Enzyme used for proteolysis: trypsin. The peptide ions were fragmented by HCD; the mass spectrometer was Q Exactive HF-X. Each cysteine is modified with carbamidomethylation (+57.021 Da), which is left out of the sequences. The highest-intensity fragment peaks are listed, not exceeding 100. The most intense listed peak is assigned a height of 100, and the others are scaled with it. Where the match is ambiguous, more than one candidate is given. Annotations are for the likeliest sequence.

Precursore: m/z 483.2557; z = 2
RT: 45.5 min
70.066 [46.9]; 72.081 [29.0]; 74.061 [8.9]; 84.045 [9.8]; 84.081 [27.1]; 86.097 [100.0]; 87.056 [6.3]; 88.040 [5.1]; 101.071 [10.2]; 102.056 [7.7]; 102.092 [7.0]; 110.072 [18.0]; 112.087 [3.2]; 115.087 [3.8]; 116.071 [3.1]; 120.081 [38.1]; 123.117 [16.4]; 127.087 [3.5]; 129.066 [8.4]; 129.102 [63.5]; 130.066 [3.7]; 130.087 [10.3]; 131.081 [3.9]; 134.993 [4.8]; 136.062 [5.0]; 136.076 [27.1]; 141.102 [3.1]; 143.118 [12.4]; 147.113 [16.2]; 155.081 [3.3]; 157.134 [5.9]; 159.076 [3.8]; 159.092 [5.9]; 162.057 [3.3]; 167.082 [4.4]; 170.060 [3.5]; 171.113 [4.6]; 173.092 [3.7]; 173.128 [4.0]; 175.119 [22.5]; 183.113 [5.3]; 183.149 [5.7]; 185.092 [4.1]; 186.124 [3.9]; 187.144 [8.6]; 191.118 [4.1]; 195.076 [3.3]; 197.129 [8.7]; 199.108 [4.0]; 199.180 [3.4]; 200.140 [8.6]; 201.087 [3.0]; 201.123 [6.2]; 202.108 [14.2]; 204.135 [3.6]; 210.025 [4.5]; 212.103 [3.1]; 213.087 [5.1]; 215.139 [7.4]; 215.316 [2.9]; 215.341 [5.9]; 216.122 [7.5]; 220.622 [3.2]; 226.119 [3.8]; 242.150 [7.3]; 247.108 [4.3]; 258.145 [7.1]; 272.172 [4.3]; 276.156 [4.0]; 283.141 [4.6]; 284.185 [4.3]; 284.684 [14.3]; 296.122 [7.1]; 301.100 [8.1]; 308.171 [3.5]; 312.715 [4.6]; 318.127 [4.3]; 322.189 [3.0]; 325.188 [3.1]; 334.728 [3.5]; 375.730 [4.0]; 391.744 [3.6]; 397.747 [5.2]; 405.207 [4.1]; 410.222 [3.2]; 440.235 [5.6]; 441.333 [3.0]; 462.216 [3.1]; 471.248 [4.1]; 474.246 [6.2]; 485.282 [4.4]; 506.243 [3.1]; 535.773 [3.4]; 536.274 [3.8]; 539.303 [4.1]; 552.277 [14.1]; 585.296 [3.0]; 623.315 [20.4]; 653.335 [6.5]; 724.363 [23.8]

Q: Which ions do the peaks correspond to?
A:
175.119 → y1 +R
405.207 → y3 +TE
552.277 → y4 +F
623.315 → y5 +A
724.363 → y6 +T
129.066 → b2 +GA
242.150 → b3 +L
410.222 → y7-H2O^2
325.188 → b4-H2O
101.071 → a2
474.246 → prec-H2O^2
74.061 → imm. T
84.045 → imm. E-H2O
86.097 → imm. L/I
102.056 → imm. E
112.087 → imm. R-NH3
120.081 → imm. F

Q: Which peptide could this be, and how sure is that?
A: GALTAFTER
Chance of being right: 0.99

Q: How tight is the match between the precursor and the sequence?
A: Computed m/z 483.2562, giving -1.0 ppm error.